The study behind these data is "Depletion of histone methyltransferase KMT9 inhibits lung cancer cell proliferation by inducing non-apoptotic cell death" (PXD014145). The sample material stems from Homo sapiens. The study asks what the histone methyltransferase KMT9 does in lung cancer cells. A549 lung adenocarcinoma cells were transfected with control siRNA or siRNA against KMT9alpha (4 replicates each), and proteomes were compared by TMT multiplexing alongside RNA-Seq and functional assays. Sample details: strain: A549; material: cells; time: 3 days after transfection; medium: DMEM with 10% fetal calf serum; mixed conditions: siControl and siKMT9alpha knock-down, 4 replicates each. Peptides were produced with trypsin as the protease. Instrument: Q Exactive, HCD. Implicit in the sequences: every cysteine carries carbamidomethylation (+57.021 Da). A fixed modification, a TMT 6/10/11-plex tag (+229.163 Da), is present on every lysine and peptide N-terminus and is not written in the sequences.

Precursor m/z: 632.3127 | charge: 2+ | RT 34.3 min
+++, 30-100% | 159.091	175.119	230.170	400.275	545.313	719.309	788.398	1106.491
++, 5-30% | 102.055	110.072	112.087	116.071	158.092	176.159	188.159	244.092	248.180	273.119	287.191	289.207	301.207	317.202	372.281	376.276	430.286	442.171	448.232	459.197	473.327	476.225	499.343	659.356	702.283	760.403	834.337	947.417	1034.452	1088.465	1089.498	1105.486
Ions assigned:
102.055 imm(E)
112.087 imm(R-NH3)
158.092 y1-NH3
159.091 imm(W)
175.119 y1
230.170 tag ion
244.092 int NE
273.119 y2-NH3
289.207 a1
317.202 b1
430.286 b2
459.197 y3-NH3
476.225 y3
545.313 b3
659.356 b4
702.283 y5-NH3
719.309 y5
760.403 a5
788.398 b5
834.337 y6
947.417 y7
1089.498 b7
Suggested sequence: SLDNEWDR
Estimated probability: 99%
Mods: only the fixed ones
Share of listed intensity explained: 66%
Bond coverage: 6 of 7
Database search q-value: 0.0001
Protein match: YLP motif-containing protein 1 (YLPM1, P49750)
Position in protein: 1303-1310
Species: Homo sapiens
Order not shown by the fragments: W6-D7